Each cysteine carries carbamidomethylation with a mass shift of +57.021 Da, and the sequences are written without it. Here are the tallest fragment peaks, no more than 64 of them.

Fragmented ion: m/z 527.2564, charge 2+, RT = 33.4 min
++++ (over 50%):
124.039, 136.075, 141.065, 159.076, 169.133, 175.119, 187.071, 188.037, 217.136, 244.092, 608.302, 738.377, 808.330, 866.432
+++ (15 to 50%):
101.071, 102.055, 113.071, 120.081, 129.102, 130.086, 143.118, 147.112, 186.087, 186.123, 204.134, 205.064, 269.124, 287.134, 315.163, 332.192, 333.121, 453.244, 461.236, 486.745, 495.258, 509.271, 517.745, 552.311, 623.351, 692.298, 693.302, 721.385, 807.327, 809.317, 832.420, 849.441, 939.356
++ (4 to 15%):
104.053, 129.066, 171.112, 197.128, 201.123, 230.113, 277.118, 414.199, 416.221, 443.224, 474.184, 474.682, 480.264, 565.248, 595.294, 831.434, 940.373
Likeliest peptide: GM(ox)QLFEQGK
Estimated confidence: 99%
Mods: oxidation on M2
Error: +2.1 ppm
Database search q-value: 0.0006
Species: Marchantia polymorpha
Order taken from the database: G1-M2
Annotation:
101.071	Q immonium
102.055	E immonium
104.053	M immonium
120.081	F immonium
129.102	y1-H2O
130.086	y1-NH3
141.065	b2-CH4SO
147.112	y1
186.123	y2-H2O
204.134	y2
205.064	b2
269.124	b3-CH4SO
315.163	y3-NH3
332.192	y3
333.121	b3
416.221	y7-H2O²⁺
443.224	y4-H2O
461.236	y4
495.258	p-CH4SO²⁺
608.302	y5
721.385	y6
831.434	y7-H2O
832.420	y7-NH3
849.441	y7

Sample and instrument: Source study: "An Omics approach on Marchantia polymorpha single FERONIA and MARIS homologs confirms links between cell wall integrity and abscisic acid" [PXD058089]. This one is from Marchantia polymorpha. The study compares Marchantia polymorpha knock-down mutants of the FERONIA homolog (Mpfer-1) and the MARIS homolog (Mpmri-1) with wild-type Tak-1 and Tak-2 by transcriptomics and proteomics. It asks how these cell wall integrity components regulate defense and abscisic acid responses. Experimental condition: run type: fraction series; material: thallus with rhizoids; pooled conditions: Tak-1, Tak-2, Mpfer-1, Mpmri-1; extract: strong cation exchange fractionation; fraction: SCX fraction 5. Proteins were proteolysed with trypsin. MS instrument: Q Exactive Plus | fragmentation: HCD.